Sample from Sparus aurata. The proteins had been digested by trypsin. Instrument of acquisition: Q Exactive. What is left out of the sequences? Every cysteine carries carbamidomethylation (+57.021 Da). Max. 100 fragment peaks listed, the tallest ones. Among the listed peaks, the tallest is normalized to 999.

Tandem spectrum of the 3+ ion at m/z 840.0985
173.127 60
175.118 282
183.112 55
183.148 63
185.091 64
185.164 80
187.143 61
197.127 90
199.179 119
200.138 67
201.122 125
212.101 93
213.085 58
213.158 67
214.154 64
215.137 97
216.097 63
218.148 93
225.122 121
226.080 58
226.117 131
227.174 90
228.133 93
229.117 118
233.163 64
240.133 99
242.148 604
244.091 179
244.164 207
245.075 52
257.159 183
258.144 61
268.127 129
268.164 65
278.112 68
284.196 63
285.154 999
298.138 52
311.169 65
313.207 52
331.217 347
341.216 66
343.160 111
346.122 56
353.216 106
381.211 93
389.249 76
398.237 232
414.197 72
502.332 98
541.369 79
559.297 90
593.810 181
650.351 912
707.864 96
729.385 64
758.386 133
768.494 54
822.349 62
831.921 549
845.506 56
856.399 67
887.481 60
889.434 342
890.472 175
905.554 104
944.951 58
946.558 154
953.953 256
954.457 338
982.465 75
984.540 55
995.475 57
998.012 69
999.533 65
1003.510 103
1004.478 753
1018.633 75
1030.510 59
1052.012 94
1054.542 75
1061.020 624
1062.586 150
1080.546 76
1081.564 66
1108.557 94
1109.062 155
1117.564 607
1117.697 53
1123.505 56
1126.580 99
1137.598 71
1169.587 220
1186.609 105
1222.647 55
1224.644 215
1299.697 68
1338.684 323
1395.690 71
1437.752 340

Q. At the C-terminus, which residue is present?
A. Arginine, i.e. R.

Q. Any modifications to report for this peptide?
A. No.

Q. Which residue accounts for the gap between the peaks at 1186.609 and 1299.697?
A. Peak-to-peak difference 113.088; matches leucine or isoleucine (L/I), residue mass 113.084.

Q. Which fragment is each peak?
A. 285.154 (b3) | 650.351 (y11 2+) | 1004.478 (y17 2+) | 1061.020 (y18 2+) | 1117.564 (y19 2+) | 831.921 (y14 2+) | 331.217 (y2) | 889.434 (y15 2+) | 954.457 (y16 2+ M+1) | 175.118 (y1) | 953.953 (y16 2+) | 398.237 (b4) | 1169.587 (y10-NH3) | 257.159 (a3) | 593.810 (y10 2+) | 1109.062 (y19-H2O 2+ M+1) | 758.386 (y13 2+) | 268.127 (b3-NH3) | 201.122 (int(TV)) | 199.179 (int(IL-CO)) | 229.117 (int(DI)) | 1186.609 (y10) | 1003.510 (b9) | 215.137 (int(LT)) | 707.864 (y12 2+) | 1108.557 (y19-H2O 2+) | 1052.012 (y18-H2O 2+) | 212.101 (int(PN)) | 381.211 (b4-NH3) | 227.174 (int(IL)) | 197.127 (int(LT-H2O)) | 1299.697 (y11) | 311.169 (int(PNV)) | 284.196 (int(GIL)) | 187.143 (int(LT-CO)) | 173.127 (int(TV-CO)) | 944.951 (y16-H2O 2+) | 995.475 (y17-H2O 2+) | 346.122 (int(TED)) | 183.112 (int(TV-H2O)) | 245.075 (int(ED)) | 313.207 (y2-H2O)

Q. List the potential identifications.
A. NGILLTEDFTDIPNVETVTDRR 99%
Probably mixed in: NEVAFVIHNLPIIAK [z=2] - 218.148 (y2) | 244.091 (b2) | 343.160 (b3) | 414.197 (b4) | 541.369 (y5) | 768.494 (y7) | 905.554 (y8) | 1018.633 (y9) | 1117.697 (y10) | 1137.598 (b10)